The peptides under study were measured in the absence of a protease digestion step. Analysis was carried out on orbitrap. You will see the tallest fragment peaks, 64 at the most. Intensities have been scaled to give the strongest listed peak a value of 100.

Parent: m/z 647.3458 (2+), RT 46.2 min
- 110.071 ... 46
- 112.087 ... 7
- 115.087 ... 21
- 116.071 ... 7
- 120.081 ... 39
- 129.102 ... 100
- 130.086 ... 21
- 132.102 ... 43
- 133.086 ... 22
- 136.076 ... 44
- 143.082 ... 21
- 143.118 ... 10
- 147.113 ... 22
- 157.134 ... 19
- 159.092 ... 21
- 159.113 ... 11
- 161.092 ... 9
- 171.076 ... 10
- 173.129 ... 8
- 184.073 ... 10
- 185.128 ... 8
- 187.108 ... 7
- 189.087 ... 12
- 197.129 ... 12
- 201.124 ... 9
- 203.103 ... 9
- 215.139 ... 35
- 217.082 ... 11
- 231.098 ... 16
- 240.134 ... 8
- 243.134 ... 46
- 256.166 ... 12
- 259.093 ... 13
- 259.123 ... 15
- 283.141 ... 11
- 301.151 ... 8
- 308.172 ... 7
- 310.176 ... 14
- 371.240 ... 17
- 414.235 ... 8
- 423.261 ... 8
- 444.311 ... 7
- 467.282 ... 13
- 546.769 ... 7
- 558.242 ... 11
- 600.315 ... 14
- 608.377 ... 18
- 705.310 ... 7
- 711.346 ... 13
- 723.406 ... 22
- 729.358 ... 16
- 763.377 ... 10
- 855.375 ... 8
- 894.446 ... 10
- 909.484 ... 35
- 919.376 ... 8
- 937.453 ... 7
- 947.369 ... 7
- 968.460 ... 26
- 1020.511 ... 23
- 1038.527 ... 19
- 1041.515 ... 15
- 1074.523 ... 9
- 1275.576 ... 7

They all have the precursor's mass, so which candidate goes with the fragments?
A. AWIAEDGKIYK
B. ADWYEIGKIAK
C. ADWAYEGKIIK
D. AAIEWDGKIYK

Result: D, AAIEWDGKIYK.

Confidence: very strong
Peak assignments:
mz,ion
147.11,y1 +K
310.18,y2 +Y
423.26,y3 +I
608.38,y5 +GK
723.41,y6 +D
909.48,y7 +W
1038.53,y8 +E
143.08,b2 +AA
256.17,b3 +I
129.10,y1-18
130.09,y1-17
1020.51,y8-18
115.09,a2
301.15,internal DGK
414.24,internal DGKI
136.08,immonium Y
159.09,immonium W